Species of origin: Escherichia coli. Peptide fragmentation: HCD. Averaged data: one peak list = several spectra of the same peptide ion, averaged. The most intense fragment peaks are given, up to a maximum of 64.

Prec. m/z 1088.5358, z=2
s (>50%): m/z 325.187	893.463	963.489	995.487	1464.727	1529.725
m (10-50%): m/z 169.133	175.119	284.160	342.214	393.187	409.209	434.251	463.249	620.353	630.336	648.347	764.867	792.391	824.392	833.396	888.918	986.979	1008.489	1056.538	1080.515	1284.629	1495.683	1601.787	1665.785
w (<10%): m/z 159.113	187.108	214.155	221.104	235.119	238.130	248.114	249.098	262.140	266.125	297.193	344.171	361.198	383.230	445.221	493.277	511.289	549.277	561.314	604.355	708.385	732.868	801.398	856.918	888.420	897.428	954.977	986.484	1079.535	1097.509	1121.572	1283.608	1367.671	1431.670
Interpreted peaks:
  175.119 y1
  361.198 y2
  561.314 y4
  708.385 y5
  893.463 y7
  1008.489 y8
  1121.572 y9
  1284.629 y10
  1431.670 y11
  764.867 y12++
  1665.785 y13
  833.396 y13++
  897.428 y14++
  995.487 y16++
  187.108 b2
  284.160 b3
  383.230 b4
  511.289 b5
  648.347 b6
  1283.608 b11
  344.171 y2-NH3
  445.221 y3-NH3
  1367.671 y11-CH4SO
  1464.727 y12-CH4SO
  732.868 y12-CH4SO++
  1601.787 y13-CH4SO
  801.398 y13-CH4SO++
  824.392 y13-H2O++
  888.420 y14-H2O++
  888.918 y14-NH3++
  963.489 y16-CH4SO++
  986.484 y16-H2O++
  986.979 y16-NH3++
  493.277 b5-H2O
  630.336 b6-H2O
  159.113 a2
  620.353 a6
  1056.538 p-CH4SO++
  1079.535 p-H2O++
  235.119 int(HP)
  238.130 int(QH-CO)
  266.125 int(QH)
  325.187 int(PVQ)
Possible identities:
1. SVPVQHPM[Oxidation]YIDGQFVTWR - 0.99
Mods: oxidation on M8
Chemical formula: C100H146N26O27S
Protein: Lactaldehyde dehydrogenase (aldA, P25553)
Protein positions: 2-19
Protein's organism: Escherichia coli